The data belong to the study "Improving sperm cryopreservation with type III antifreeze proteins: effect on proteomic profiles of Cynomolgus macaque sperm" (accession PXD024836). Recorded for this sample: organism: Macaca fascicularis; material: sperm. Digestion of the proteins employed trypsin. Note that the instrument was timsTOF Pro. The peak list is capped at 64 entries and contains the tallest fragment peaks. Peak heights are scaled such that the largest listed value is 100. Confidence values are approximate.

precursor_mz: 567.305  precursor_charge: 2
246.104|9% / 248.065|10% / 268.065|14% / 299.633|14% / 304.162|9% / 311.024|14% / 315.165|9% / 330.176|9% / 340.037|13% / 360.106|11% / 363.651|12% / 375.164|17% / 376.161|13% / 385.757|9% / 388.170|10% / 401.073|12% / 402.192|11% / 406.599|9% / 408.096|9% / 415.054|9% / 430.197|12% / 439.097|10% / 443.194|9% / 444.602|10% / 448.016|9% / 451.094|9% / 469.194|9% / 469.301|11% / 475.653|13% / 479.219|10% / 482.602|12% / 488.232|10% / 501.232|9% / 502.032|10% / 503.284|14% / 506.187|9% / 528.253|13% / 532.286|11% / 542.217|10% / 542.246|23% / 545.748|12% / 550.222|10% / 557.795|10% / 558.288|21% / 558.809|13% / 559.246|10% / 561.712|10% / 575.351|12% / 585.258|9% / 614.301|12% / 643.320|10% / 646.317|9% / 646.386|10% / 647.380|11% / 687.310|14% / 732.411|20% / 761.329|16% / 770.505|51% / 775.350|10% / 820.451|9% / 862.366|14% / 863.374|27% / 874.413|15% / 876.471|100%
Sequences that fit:
1. EKGSSASQVLK: almost certain, 99%
Modified residues: none
Formula: C47H84N14O18
Monoisotopic mass: 1132.6088 Da
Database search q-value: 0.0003
Order not shown by the fragments: E1-K2, S5-Q8, L10-K11
Ion assignments: [(246.104, "int. SSA"), (315.165, "b(3)+"), (388.170, "b(8)++"), (402.192, "b(4)+"), (542.246, "b(6)-H2O+"), (558.288, "precursor-H2O++"), (732.411, "y(7)+"), (775.350, "b(8)+"), (874.413, "b(9)+"), (876.471, "y(9)+")]